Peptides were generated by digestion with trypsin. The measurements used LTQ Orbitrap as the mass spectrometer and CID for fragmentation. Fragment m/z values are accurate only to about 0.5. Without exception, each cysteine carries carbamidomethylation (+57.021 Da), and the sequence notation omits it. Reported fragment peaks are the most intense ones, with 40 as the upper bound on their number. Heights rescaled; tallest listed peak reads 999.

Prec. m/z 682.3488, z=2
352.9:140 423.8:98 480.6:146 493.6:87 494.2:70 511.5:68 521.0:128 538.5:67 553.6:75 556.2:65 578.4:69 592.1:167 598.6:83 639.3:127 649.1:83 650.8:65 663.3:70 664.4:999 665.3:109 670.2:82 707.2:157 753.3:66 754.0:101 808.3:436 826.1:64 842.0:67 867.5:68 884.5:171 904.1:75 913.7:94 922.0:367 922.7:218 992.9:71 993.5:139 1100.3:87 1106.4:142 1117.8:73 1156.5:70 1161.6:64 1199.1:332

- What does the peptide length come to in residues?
  The peptide has 12 residues.

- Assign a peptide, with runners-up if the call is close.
  EQLANTDAQFVK
Confidence: confident

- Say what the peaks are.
  352.9 b3-H2O+; 521.0 y4+; 553.6 y10++; 556.2 b5+; 592.1 y5+; 639.3 b6-H2O+; 707.2 y6+; 754.0 b7-H2O+; 808.3 y7+; 826.1 b8-NH3+; 922.0 y8+; 993.5 y9+; 1100.3 b10-H2O+; 1106.4 y10+

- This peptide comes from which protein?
  Uncharacterized protein DUF1827 (C8U37_10189, A0A2T5IR13), residues 16 to 27.

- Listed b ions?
  b5.

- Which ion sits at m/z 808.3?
  At m/z 808.3: y7+, corresponding to the last 7 residues (TDAQFVK), charge 1+.